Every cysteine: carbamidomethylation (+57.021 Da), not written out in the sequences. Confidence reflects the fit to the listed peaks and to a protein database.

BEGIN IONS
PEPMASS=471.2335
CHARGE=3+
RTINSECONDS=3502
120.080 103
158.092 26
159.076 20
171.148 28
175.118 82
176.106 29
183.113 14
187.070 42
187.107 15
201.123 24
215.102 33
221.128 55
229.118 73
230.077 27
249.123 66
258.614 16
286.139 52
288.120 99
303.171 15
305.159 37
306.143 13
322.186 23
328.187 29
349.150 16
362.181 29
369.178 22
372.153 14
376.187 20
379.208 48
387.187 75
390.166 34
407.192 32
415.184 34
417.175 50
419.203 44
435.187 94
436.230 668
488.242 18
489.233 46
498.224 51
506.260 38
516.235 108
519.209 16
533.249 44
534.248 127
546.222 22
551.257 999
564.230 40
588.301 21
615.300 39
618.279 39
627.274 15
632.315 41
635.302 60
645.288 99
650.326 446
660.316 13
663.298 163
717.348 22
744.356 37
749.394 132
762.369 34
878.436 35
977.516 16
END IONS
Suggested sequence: FTGEVEVVDGGFR
Assignment confidence: confident, 99%
Close rivals: n/a
Modifications: none
Chemical formula: C63H94N16O21
Theoretical neutral mass: 1410.6779 Da
Error: +0.5 ppm
Matched peaks: y1 175.118, y2 322.186, y3 379.208, y4 436.230, y5 551.257, y6 650.326, y7 749.394, y8 878.436, b2 249.123, b3 306.143, b4 435.187, b6 663.298, b7 762.369, y1-NH3 158.092, y2-NH3 305.159, y3-NH3 362.181, y4-NH3 419.203, y5-H2O 533.249, y6-H2O 632.315, b4-H2O 417.175, b6-H2O 645.288, b7-H2O 744.356, a2 221.128, a4 407.192, a6 635.302, internal-TG 159.076, internal-GE 187.070, internal-VD-CO 187.107, internal-EV-CO 201.123, internal-VD 215.102, internal-EV 229.118, internal-DGG 230.077, internal-GEV 286.139, internal-TGE 288.120, internal-VEV 328.187, internal-TGEV 387.187, internal-GEVE 415.184, Imm-F 120.080

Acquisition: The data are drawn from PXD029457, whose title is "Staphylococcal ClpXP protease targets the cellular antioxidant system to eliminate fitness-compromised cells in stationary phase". This one is from Staphylococcus aureus. Cleavage enzyme: trypsin. Instrument for these spectra: Orbitrap Fusion Lumos.